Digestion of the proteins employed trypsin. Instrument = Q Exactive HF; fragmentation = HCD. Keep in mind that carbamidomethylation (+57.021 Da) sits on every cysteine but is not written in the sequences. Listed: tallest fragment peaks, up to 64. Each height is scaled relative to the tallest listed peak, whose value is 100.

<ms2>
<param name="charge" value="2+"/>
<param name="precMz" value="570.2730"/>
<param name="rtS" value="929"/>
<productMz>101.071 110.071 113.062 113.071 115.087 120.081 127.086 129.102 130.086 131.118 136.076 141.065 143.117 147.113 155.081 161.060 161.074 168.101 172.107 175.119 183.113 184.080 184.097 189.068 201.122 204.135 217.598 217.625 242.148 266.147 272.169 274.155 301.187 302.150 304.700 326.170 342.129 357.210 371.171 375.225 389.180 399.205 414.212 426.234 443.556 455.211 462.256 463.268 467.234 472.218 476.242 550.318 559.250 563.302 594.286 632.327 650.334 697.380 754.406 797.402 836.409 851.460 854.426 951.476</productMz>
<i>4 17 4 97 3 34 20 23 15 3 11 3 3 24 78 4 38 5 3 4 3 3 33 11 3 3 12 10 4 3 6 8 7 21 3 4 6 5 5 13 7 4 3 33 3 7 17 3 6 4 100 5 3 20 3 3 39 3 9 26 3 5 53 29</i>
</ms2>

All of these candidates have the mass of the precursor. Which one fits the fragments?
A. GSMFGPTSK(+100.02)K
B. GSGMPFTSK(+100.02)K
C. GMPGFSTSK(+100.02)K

Candidate C: GMPGFSTSK(+100.02)K.

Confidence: 99%
Assigned peaks: y8++ (476.242) | int. PG (155.081) | y7+ (854.426) | y5+ (650.334) | a2+ (161.074) | imm(F) (120.081) | y8+ (951.476) | y6+ (797.402) | y1+ (147.113) | y1-H2O+ (129.102) | int. PGF (302.150) | y4+ (563.302) | int. PG-CO (127.086) | y3+ (462.256) | y1-NH3+ (130.086) | y2+ (375.225) | b2+ (189.068) | int. PGFS (389.180) | y8-H2O++ (467.234) | y2-H2O+ (357.210) | y6++ (399.205) | y7-H2O+ (836.409) | y5-H2O+ (632.327)